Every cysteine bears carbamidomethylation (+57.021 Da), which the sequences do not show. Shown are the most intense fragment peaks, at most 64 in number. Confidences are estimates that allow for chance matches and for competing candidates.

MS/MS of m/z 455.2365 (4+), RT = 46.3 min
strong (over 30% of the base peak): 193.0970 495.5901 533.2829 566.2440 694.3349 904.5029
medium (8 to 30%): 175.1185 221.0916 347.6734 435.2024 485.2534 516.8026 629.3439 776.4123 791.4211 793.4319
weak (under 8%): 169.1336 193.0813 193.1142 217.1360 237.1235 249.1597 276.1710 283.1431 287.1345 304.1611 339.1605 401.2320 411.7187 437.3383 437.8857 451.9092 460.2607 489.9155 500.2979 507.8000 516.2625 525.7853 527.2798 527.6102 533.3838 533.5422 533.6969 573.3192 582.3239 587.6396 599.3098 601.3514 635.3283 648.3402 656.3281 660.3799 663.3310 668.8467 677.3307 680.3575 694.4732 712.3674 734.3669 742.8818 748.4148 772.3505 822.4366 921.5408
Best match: GYLMRVEFKKMMER (confident)
PTMs: none
Chemical formula: C80H132N22O20S3
Mass error: +1.0 ppm
Bond coverage: 12 of 13
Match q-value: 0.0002
Measured neutral mass: 1816.917 Da
Annotation: 175.12 y_1 | 193.10 a_2 | 221.09 b_2 | 276.17 int FK | 287.13 y_2-NH3 | 304.16 y_2 | 339.16 y_5-NH3(2+) | 347.67 y_5(2+) | 401.23 int LMR | 411.72 y_6(2+) | 435.20 y_3 | 451.91 y_10(3+) | 485.25 y_7(2+) | 495.59 y_11(3+) | 500.30 int LMRV | 516.26 int MRVE | 533.28 y_12(3+) | 566.24 y_4 | 587.64 y_13(3+) | 599.31 y_9(2+) | 668.85 y_10-NH3(2+) | 694.33 y_5 | 734.37 y_11-NH3(2+) | 742.88 y_11(2+) | 822.44 y_6

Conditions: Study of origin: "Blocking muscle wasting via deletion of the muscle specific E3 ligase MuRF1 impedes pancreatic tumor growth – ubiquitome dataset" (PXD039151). Sample: Mus musculus. The study asks whether the muscle-specific E3 ubiquitin ligase MuRF1 is required for muscle wasting caused by pancreatic cancer. Wild-type and MuRF1 knockout mice received orthotopic KPC pancreatic tumor cells or saline (sham), and tibialis anterior muscles were collected over tumor progression. This dataset covers the ubiquitinome, measured on pooled muscle samples per group. Conditions of this sample: material: tibialis anterior muscle (pooled); extract: diGly (K-ε-GG) ubiquitin remnant peptide enrichment. For digestion, trypsin was used. Run on Orbitrap Fusion Lumos, fragmented with HCD.